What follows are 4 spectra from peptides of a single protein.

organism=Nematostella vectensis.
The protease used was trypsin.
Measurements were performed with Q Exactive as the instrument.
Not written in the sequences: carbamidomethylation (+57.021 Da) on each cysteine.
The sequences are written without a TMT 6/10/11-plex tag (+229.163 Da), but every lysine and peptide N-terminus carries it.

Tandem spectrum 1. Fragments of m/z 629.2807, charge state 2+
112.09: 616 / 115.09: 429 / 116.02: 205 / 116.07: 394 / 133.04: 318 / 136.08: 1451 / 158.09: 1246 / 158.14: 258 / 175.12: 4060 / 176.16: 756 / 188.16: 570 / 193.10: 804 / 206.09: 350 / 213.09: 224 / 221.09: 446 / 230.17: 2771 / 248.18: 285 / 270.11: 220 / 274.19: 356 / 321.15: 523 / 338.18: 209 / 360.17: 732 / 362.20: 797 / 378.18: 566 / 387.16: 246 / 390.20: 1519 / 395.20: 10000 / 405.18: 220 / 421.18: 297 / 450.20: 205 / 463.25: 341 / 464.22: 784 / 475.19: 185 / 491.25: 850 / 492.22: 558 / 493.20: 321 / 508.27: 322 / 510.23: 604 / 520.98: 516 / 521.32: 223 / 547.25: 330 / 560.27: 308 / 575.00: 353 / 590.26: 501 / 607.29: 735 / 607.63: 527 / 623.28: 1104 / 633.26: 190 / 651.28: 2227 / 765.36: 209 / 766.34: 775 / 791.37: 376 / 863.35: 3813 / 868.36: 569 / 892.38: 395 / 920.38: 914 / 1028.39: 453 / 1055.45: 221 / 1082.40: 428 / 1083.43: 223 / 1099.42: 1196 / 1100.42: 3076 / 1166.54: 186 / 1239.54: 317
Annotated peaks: 175.12 is y1 +R, 338.18 is y2 +Y, 395.20 is y3 +G, 510.23 is y4 +D, 607.29 is y5 +P, 868.36 is y7 +TC, 390.20 is b1 +C, 491.25 is b2 +T, 651.28 is b3 +C, 863.35 is b5 +PD, 920.38 is b6 +G, 1083.43 is b7 +Y, 158.09 is y1-NH3, 321.15 is y2-NH3, 378.18 is y3-NH3, 492.22 is y4-H2O, 493.20 is y4-NH3, 590.26 is y5-NH3, 633.26 is b3-H2O, 362.20 is a1, 463.25 is a2, 623.28 is a3, 892.38 is a6, 1055.45 is a7, 193.10 is int GY-CO, 213.09 is int PD, 221.09 is int GY, 270.11 is int PDG, 112.09 is imm R-NH3, 133.04 is imm C(cam), 136.08 is imm Y, 230.17 is tag ion
Best hit: CTCPDGYR, probability 0.99

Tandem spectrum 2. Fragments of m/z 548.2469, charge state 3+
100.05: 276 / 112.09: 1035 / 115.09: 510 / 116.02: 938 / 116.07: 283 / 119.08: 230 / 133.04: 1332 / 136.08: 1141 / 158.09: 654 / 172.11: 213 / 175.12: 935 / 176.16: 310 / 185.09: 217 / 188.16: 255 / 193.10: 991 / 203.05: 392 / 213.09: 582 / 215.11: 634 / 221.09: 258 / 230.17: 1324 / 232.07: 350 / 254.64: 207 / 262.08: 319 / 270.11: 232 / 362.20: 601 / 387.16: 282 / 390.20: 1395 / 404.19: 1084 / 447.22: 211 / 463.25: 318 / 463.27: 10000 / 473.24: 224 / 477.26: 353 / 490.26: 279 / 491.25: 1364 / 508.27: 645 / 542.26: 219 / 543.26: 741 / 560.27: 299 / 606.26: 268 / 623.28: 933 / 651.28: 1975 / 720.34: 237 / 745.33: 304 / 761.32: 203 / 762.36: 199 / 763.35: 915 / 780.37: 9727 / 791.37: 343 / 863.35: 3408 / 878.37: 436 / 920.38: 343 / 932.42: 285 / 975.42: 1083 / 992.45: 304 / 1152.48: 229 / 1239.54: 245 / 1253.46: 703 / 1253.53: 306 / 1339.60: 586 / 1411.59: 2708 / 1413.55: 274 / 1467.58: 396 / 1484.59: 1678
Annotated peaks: 175.12 is y1 +R, 404.19 is y4 +GDG, 780.37 is y7 +GYR, 992.45 is y9 +PD, 1152.48 is y10 +C, 1253.53 is y11 +T, 390.20 is b1 +C, 491.25 is b2 +T, 651.28 is b3 +C, 863.35 is b5 +PD, 920.38 is b6 +G, 1239.54 is b8 +YR, 1411.59 is b10 +GD, 158.09 is y1-NH3, 215.11 is y2-NH3, 387.16 is y4-NH3, 543.26 is y5-NH3, 762.36 is y7-H2O, 763.35 is y7-NH3, 878.37 is y8-NH3, 975.42 is y9-NH3, 473.24 is b2-H2O, 362.20 is a1, 463.25 is a2, 623.28 is a3, 185.09 is int PD-CO, 193.10 is int GY-CO, 213.09 is int PD, 221.09 is int GY, 262.08 is int TC, 270.11 is int PDG, 112.09 is imm R-NH3, 133.04 is imm C(cam), 136.08 is imm Y, 230.17 is tag ion
Best hit: CTCPDGYRGDGR, probability 0.99

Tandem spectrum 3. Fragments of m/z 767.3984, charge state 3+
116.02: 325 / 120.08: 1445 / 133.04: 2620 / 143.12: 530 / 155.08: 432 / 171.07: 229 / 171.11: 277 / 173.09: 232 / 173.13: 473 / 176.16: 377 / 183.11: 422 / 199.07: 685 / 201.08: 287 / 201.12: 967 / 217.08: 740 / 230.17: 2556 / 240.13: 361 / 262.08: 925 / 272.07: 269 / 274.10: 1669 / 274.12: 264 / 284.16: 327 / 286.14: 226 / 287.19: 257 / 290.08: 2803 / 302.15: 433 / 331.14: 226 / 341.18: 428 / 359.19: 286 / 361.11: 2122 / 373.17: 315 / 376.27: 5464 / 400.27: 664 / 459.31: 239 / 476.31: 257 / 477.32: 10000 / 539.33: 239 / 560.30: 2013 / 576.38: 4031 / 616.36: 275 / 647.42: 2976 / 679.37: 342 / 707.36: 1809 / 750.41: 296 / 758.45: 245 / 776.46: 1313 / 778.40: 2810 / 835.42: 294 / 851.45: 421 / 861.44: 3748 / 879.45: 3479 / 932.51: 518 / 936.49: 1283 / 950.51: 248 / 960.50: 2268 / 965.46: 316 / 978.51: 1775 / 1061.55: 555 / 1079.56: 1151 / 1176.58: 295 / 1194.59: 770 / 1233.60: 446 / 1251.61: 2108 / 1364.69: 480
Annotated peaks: 376.27 is y1 +K, 477.32 is y2 +T, 576.38 is y3 +V, 647.42 is y4 +A, 776.46 is y5 +E, 936.49 is y6 +C, 287.19 is b1 +G, 400.27 is b2 +L, 560.30 is b3 +C, 707.36 is b4 +F, 778.40 is b5 +A, 879.45 is b6 +T, 978.51 is b7 +V, 1079.56 is b8 +T, 1194.59 is b9 +D, 1251.61 is b10 +G, 1364.69 is b11 +L, 459.31 is y2-H2O, 758.45 is y5-H2O, 861.44 is b6-H2O, 960.50 is b7-H2O, 1061.55 is b8-H2O, 1176.58 is b9-H2O, 1233.60 is b10-H2O, 679.37 is a4, 750.41 is a5, 851.45 is a6, 950.51 is a7, 143.12 is int GL-CO, 155.08 is int AT-H2O, 171.11 is int GL, 173.09 is int AT, 173.13 is int TV-CO, 183.11 is int TV-H2O, 199.07 is int TD-H2O, 201.08 is int EA, 201.12 is int TV, 217.08 is int TD, 262.08 is int CE-CO, 272.07 is int CE-H2O, 274.10 is int TDG, 274.12 is int LC, 286.14 is int DGL, 290.08 is int CE, 331.14 is int GLC, 361.11 is int CEA, 373.17 is int VTDG, 120.08 is imm F, 133.04 is imm C(cam), 230.17 is tag ion
Best hit: GLCFATVTDGLCEAVTK, probability 0.99

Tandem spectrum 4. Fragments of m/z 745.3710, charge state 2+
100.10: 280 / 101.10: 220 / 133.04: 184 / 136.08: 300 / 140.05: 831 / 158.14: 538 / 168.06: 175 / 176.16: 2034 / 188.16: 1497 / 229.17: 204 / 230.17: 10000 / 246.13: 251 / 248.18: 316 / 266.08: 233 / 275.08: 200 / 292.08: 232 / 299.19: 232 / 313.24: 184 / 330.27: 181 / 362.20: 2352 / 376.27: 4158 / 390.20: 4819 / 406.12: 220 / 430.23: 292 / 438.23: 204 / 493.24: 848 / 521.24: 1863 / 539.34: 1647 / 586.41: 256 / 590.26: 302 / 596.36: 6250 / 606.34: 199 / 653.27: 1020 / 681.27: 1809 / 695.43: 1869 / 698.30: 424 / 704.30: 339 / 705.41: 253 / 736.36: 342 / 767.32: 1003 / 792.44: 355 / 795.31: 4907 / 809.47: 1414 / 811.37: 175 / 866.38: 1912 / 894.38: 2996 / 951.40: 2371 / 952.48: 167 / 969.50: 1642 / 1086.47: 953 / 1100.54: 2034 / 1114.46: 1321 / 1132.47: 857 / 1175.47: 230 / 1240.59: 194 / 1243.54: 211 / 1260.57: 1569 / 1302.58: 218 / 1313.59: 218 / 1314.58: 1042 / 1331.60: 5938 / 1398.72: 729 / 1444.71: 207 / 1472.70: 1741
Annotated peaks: 376.27 is y1 +K, 539.34 is y2 +Y, 596.36 is y3 +G, 695.43 is y4 +V, 809.47 is y5 +N, 969.50 is y6 +C, 1100.54 is y7 +M, 390.20 is b1 +C, 521.24 is b2 +M, 681.27 is b3 +C, 795.31 is b4 +N, 894.38 is b5 +V, 951.40 is b6 +G, 1114.46 is b7 +Y, 792.44 is y5-NH3, 952.48 is y6-NH3, 362.20 is a1, 493.24 is a2, 653.27 is a3, 767.32 is a4, 866.38 is a5, 1086.47 is a7, 736.36 is precursor-H2O(2+), 275.08 is int CN, 292.08 is int MC, 406.12 is int MCN, 133.04 is imm C(cam), 136.08 is imm Y, 230.17 is tag ion
Best hit: CMCNVGYK, probability 0.99

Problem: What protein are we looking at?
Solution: Uncharacterized protein (NEMVEDRAFT_v1g212, A7SBZ1).

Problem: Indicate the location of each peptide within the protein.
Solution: CTCPDGYR (513-520), CTCPDGYRGDGR (513-524), GLCFATVTDGLCEAVTK (574-590), CMCNVGYK (651-658).

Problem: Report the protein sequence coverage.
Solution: covered=37; length=727 residues; coverage=5%